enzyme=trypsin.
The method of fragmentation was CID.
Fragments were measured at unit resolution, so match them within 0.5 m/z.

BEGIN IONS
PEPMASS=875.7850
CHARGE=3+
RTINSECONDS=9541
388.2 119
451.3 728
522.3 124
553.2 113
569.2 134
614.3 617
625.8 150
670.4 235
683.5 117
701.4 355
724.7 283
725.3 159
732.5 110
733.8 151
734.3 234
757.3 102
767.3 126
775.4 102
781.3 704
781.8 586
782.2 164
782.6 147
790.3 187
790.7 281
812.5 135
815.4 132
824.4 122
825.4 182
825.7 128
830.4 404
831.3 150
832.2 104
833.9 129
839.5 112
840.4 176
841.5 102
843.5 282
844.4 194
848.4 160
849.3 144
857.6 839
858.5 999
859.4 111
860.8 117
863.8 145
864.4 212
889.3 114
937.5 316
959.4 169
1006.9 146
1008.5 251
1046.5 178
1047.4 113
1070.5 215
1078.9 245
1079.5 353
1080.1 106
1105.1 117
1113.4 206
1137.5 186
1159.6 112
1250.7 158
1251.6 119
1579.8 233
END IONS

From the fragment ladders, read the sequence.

From precursor m/z 875.7850 and charge 3+, the neutral mass comes to 2624.333 Da.

y ions: C-terminus first, starting mass water plus a proton (19.018):
y1 451.3: +432.3 = K(+304.21)
y2 614.3: +163.0 = Y
y3 701.4: +87.1 = S
y4 830.4: +129.0 = E
y5 959.4: +129.0 = E
y6 1046.5: +87.1 = S
y7 1159.6: +113.1 = L/I
How far from the last y ion to MH+? 1465.7 = an open gap

b ladder (N-terminus first), start = proton (1.007):
b ion 824.4: +823.4 = a gap that could be K(+304.21) + S, after taking off the terminal +304.21
b ion 937.5: +113.1 = L/I
b ion 1008.5: +71.0 = A
b ion 1137.5: +129.0 = E
b ion 1250.7: +113.2 = L/I
b ion 1579.8: +329.1 = an open gap

The complement of y 1159.6 lies 216.0 from b 1250.7: a gap that could be D + T, or E + S

So far the sequence reads [823.4]LAEL[216.0]LSEESYK[TMTpro], with masses in place of the unread parts. L = Leu or Ile.

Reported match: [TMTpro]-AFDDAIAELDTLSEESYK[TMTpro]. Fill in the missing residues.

823.4: [TMTpro]-AFDDA, 823.404 by calculation
216.0: DT, 216.075 by calculation
The whole peptide comes to 2624.335 Da, against 2624.333 measured.

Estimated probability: 0.99
Peak identities:
y1: 451.3
y2: 614.3
y3: 701.4
y4: 830.4
y5: 959.4
y6: 1046.5
y7: 1159.6
b5: 824.4
b6: 937.5
b7: 1008.5
b8: 1137.5
b9: 1250.7
b9++: 625.8
b10++: 683.5
b11++: 734.3
b12: 1579.8
b12++: 790.3
b13++: 833.9
b16++: 1006.9
b12-H2O++: 781.3
b17-H2O++: 1079.5
y4 13C: 831.3
y6 13C: 1047.4
b9 13C: 1251.6